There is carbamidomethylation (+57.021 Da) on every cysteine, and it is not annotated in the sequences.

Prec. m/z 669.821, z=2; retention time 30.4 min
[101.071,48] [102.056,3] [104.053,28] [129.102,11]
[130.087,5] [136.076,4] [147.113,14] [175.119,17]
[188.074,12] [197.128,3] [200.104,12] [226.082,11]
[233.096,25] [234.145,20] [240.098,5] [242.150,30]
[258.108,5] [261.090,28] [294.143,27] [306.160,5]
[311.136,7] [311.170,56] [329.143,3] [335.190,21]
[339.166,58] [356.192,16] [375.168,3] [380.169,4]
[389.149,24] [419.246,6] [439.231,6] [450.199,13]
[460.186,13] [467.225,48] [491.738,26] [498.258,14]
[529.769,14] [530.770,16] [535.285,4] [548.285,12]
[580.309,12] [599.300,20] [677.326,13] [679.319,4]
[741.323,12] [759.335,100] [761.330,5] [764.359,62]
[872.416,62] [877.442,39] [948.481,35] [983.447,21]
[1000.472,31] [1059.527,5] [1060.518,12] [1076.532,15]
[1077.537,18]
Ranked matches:
  [-17.0265]-QNIQICTYTSK: 0.99
Modifications: cyclisation to pyroglutamate on the N-terminus; Elemental formula: C57H91N15O20S; Theoretical neutral mass: 1337.6286 Da; Share of listed intensity explained: 59%; Cleavages seen: 9 of 10; Protein match: Peptidase S1 domain-containing protein (NEZAVI_LOCUS10084, A0A9P0HFL5); Residues: 194-204; Precursor neutral mass: 1337.627 Da
Labelled peaks: 147.113 -> y1 | 234.145 -> y2 | 335.190 -> y3 | 498.258 -> y4 | 599.300 -> y5 | 759.335 -> y6 | 380.169 -> y6^2+ | 872.416 -> y7 | 1000.472 -> y8 | 226.082 -> b2 | 339.166 -> b3 | 467.225 -> b4 | 580.309 -> b5 | 129.102 -> y1-H2O | 130.087 -> y1-NH3 | 741.323 -> y6-H2O | 983.447 -> y8-NH3 | 491.738 -> y8-H2O^2+ | 548.285 -> y9-H2O^2+ | 450.199 -> b4-NH3 | 311.170 -> a3 | 439.231 -> a4 | 242.150 -> int. IQ | 356.192 -> int. NIQ | 375.168 -> int. ICT | 101.071 -> immonium Q | 136.076 -> immonium Y

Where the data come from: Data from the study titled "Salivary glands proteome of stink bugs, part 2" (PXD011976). The sample comes from Nezara viridula. Salivary gland proteomes of two phytophagous stink bugs, the invasive brown marmorated stink bug and the native southern green stink bug, were characterised by LC-MS/MS to compare salivary protein functions relevant to plant-insect interactions. This part of the dataset holds the southern green stink bug sample. Digestion enzyme: trypsin. The instrument used was Q Exactive Plus.